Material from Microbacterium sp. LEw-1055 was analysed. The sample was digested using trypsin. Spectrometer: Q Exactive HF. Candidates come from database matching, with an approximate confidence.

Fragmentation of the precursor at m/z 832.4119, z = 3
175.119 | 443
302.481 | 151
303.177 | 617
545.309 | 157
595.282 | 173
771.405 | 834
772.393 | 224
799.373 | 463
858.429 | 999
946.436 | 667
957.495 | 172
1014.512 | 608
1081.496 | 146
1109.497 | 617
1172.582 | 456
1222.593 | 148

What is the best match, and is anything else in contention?
  AATHDVGFFYLTGTGVSPELEQR [very high]

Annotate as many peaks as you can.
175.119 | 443 [y1]
302.481 | 151 [?]
303.177 | 617 [y2]
545.309 | 157 [y4]
595.282 | 173 [b6]
771.405 | 834 [y6]
772.393 | 224 [?]
799.373 | 463 [b8]
858.429 | 999 [y7]
946.436 | 667 [b9]
957.495 | 172 [y8]
1014.512 | 608 [y9]
1081.496 | 146 [?]
1109.497 | 617 [b10]
1172.582 | 456 [y11]
1222.593 | 148 [b11]

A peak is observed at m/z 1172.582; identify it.
m/z 1172.582: y11, the last 11 residues (GTGVSPELEQR), charge 1+.

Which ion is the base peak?
m/z 858.429 is due to y7, that is, the last 7 residues (SPELEQR), charge 1+.

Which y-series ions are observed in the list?
y1, y2, y4, y6, y7, y8, y9 and y11.